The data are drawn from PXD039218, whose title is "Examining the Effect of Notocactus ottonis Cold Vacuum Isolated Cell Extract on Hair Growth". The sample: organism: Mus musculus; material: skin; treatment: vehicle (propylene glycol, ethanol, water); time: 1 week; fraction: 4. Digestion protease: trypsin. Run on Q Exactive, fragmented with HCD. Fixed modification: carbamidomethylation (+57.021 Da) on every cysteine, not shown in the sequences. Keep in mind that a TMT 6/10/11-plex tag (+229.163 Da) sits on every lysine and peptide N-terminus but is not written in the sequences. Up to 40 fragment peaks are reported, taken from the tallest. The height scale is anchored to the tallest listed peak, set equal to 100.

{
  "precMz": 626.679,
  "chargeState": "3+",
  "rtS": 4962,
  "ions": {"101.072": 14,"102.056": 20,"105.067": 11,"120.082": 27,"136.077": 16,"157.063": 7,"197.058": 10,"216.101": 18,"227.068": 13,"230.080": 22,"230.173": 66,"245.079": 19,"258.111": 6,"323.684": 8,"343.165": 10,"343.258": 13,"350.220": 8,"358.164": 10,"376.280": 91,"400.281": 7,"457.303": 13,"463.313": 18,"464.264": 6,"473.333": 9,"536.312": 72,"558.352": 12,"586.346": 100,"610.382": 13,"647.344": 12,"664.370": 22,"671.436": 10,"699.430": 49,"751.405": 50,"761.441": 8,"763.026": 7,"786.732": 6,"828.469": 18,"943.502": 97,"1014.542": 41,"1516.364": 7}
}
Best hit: LNEIEDALSQCK
Conf.: 99%
Formula: C74[13C]8H138N18[15N]2O27S; Bonds covered: 11 of 11; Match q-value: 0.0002
Matched peaks: y1 at 376.280, y2 at 536.312, y3 at 664.370, y4 at 751.405, b1 at 343.258, b2 at 457.303, b3 at 586.346, b4 at 699.430, b5 at 828.469, b6 at 943.502, b7 at 1014.542, y3-NH3 at 647.344, a3 at 558.352, a4 at 671.436, internal SQ at 216.101, internal ED-H2O at 227.068, internal ED at 245.079, internal IED at 358.164, imm(Q) at 101.072, imm(E) at 102.056, intact tag at 230.173